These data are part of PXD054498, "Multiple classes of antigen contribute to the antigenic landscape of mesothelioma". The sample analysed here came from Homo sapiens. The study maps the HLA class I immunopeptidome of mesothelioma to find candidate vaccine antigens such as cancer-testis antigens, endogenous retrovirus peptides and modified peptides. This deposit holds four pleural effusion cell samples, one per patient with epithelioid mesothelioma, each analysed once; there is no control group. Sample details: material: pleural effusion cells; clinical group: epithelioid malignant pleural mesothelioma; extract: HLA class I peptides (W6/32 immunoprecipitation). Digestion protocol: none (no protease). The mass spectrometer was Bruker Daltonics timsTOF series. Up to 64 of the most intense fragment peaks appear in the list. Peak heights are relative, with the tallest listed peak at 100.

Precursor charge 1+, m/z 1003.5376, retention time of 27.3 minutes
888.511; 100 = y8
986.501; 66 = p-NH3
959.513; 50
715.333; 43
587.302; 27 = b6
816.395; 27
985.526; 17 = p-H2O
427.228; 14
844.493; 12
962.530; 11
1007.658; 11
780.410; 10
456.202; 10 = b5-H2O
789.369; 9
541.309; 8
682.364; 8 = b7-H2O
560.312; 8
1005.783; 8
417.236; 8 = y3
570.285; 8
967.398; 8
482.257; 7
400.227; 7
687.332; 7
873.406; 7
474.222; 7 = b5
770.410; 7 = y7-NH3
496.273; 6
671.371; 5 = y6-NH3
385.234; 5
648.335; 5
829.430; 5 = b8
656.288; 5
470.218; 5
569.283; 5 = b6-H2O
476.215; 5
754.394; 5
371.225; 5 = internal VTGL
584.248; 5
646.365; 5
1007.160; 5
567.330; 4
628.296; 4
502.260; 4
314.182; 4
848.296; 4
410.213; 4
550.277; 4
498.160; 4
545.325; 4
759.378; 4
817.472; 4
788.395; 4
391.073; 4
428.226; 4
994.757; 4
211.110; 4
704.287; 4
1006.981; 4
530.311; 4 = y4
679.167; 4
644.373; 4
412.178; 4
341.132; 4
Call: DTVTGLLER
Confidence: tentative, 45%
Could also be: DMARLLRE (doubtful, 25%); DTEKIIRE (doubtful, 25%)
Different peptides fit this precursor.